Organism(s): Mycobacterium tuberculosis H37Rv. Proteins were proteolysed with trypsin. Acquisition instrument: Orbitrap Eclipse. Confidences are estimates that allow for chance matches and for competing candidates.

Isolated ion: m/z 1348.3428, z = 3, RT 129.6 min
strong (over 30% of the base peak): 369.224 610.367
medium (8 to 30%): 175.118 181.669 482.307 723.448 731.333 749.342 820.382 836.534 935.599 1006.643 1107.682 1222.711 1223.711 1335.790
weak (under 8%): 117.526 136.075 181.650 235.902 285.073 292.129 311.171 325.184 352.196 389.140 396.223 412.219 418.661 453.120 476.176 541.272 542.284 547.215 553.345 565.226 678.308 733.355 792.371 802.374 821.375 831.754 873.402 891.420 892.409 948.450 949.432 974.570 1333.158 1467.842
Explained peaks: 369.224: y3, 610.367: y6, 836.534: y8, 1223.711: y12 iso1, 1222.711: y12, 1107.682: y11, 723.448: y7, 1335.790: y13, 482.307: y4, 175.118: y1, 935.599: y9, 749.342: b7, 731.333: b7-H2O, 820.382: b8, 1006.643: y10, 678.308: b6, 352.196: y3-NH3, 412.219: internal-PVNT, 948.450: b10, 891.420: b9, 873.402: b9-H2O, 565.226: b5, 802.374: b8-H2O, 547.215: b5-H2O, 311.171: internal-PVN, 553.345: y5, 389.140: b3-H2O, 476.176: b4-H2O, 136.075: Y immonium, 292.129: internal-TW(+3.99)
Likeliest peptide: DTW(+3.99)SALAAAGLDSVPVNTFSYYDQMLDTAVLLGALPPR
Match probability: 0.40
Neutral mass: 4042.007 Da